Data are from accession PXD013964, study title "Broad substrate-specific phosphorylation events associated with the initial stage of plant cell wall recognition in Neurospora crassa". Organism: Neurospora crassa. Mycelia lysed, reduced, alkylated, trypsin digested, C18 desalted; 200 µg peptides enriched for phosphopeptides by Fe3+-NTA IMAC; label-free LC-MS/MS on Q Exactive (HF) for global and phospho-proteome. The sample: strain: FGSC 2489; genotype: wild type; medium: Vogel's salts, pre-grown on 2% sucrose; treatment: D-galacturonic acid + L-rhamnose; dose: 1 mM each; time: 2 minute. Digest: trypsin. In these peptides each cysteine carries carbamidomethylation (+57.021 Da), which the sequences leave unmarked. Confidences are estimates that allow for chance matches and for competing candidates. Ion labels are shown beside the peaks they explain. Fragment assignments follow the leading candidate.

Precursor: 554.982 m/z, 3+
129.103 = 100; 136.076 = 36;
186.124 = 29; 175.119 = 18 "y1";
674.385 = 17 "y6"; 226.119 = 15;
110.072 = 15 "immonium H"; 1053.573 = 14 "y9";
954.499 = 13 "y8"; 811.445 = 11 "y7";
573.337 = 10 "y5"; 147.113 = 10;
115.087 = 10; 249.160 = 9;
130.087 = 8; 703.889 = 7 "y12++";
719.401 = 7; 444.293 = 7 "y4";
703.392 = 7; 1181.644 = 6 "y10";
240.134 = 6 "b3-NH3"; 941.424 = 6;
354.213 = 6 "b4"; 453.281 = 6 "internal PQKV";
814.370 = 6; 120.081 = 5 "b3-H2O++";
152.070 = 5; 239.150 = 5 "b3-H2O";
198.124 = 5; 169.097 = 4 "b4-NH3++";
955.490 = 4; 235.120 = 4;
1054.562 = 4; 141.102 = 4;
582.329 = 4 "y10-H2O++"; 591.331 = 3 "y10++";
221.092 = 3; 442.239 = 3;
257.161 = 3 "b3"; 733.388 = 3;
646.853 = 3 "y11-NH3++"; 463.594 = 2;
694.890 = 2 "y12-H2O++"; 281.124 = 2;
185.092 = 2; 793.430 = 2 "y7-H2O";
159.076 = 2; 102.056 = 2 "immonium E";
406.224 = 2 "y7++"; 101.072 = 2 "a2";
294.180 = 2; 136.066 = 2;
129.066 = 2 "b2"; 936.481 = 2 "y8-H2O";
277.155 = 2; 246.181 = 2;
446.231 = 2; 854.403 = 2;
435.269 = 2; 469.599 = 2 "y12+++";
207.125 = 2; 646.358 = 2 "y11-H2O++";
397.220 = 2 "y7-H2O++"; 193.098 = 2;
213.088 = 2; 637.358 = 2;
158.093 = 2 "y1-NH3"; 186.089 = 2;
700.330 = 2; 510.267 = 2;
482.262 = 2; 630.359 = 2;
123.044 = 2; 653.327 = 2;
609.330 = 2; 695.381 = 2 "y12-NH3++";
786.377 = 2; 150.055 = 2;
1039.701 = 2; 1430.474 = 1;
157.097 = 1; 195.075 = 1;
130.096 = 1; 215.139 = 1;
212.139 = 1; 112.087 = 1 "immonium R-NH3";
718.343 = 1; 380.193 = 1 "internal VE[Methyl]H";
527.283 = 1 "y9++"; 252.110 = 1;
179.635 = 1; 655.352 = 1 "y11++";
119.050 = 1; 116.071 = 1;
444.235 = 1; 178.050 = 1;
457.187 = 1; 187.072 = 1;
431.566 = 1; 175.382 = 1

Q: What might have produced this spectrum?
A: {"AGKPQKVE[Methyl]HTEGVLR": "fairly confident"}